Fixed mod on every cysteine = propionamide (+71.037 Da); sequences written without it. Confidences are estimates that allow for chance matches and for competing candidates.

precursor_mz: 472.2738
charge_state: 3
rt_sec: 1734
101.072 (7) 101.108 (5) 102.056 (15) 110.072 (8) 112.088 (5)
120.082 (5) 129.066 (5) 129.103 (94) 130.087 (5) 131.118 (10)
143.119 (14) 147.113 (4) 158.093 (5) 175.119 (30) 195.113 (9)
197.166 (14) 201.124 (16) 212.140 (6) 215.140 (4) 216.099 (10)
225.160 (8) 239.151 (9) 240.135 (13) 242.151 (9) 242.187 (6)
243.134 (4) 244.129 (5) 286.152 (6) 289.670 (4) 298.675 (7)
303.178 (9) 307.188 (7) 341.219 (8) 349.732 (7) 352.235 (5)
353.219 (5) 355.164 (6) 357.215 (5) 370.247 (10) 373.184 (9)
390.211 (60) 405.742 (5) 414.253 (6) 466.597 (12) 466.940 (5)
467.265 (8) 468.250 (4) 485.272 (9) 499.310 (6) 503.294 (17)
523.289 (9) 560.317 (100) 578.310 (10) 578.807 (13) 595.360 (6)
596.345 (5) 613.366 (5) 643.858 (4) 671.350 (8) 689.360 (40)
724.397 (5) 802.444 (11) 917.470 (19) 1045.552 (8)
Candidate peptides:
  KLQKDLEGLSQR - 0.99
Mods: none | Formula: C60H107N19O20 | Theoretical neutral mass: 1413.7940 Da | Precursor mass error: +3.9 ppm | Cleavages seen: 11 of 11 | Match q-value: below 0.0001
Peak identities:
175.119  y1+
303.178  y2+
390.211  y3+
503.294  y4+
560.317  y5+
689.360  y6+
802.444  y7+
917.470  y8+
523.289  y9++
643.858  y11++
242.187  b2+
370.247  b3+
613.366  b5+
307.188  b5++
158.093  y1-NH3+
286.152  y2-NH3+
373.184  y3-NH3+
671.350  y6-H2O+
578.310  y10-H2O++
578.807  y10-NH3++
225.160  b2-NH3+
352.235  b3-H2O+
353.219  b3-NH3+
595.360  b5-H2O+
596.345  b5-NH3+
298.675  b5-NH3++
101.108  a1+
466.597  precursor-NH3+++
201.124  int(LS)
215.140  int(LE-CO)
216.099  int(SQ)
242.151  int(LQ)
243.134  int(LE)
244.129  int(KD)
357.215  int(KDL)
485.272  int(LQKD)
101.072  Imm-Q
102.056  Imm-E
112.088  Imm-R-NH3

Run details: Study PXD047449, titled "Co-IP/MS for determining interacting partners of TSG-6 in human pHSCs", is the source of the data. Organism: Homo sapiens. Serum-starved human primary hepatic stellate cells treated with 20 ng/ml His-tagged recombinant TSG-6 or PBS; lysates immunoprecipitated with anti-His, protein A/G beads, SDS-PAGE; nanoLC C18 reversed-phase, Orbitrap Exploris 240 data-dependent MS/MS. The protein sample was treated with trypsin for digestion. Spectra were acquired by HCD fragmentation.